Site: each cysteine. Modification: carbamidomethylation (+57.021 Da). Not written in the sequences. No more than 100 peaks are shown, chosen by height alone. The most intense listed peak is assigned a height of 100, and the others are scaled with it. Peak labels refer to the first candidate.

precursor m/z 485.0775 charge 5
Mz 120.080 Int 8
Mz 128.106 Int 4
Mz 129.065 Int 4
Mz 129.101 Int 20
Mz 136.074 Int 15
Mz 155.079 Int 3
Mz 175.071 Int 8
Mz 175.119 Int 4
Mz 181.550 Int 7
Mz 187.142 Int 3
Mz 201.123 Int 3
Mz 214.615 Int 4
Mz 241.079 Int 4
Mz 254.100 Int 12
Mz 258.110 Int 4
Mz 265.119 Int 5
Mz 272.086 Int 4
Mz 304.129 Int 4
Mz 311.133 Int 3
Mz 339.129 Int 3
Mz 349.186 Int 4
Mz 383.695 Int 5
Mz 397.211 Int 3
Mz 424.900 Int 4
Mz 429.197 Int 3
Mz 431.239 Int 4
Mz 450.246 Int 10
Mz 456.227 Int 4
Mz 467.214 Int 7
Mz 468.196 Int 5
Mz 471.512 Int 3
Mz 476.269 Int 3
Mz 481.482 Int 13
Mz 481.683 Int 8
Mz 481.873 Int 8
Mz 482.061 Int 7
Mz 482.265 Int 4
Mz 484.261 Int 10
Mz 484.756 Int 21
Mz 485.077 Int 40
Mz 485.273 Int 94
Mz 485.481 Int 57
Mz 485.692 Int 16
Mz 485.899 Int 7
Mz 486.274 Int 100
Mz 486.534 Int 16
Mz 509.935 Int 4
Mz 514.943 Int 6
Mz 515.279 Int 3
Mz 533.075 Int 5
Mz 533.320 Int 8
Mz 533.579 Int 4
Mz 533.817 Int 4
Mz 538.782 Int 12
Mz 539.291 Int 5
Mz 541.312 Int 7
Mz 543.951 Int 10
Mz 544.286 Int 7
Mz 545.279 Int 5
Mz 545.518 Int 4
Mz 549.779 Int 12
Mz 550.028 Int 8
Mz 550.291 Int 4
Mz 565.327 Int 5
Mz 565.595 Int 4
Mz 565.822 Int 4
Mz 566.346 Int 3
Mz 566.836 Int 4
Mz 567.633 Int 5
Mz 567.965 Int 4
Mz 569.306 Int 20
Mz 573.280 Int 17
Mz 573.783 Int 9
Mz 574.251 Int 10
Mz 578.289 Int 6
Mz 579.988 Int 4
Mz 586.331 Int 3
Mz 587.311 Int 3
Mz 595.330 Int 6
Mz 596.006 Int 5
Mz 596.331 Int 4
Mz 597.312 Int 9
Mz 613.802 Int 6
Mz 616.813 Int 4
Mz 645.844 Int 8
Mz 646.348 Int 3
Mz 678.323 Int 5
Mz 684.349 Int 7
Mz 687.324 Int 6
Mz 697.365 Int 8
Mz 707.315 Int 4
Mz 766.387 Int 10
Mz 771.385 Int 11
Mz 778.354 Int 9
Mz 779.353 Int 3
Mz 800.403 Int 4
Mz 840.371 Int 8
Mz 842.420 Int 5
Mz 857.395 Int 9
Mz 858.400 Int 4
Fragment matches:
y(1): 175.119
y(5): 707.315
y(6): 778.354
y(9)²⁺: 538.782
y(10)²⁺: 595.330
y(10)³⁺: 397.211
y(11)²⁺: 645.844
b(9)²⁺: 566.346
a(2): 265.119
parent-H2O⁵⁺: 481.482
parent-NH3⁵⁺: 481.683
parent⁵⁺: 485.077
immonium Y: 136.074
y(11)²⁺ isotope: 646.348
y(6) isotope: 779.353
Best candidate: YEKRVLITKTLGKIAEKCDR
Chance of being right: 90%
Other contenders: none close
Molecular formula: C106H185N31O31S | Calculated mass: 2420.3573 Da | Mass error: -2.6 ppm | Protein: Secretoglobin family 1D member 1 (SCGB1D1, O95968) | Location: 71-90 | Precursor neutral mass: 2420.351 Da | Stretches of unproven order: Y1-K9, G12-I14, E16-D19

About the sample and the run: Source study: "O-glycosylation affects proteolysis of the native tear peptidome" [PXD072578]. The biological material was derived from Homo sapiens. Sample details: material: tear fluid; extract: endogenous peptides (10 kDa filtrate). Protease digestion: not performed. MS2 spectra: HCD, acquired on Orbitrap Eclipse.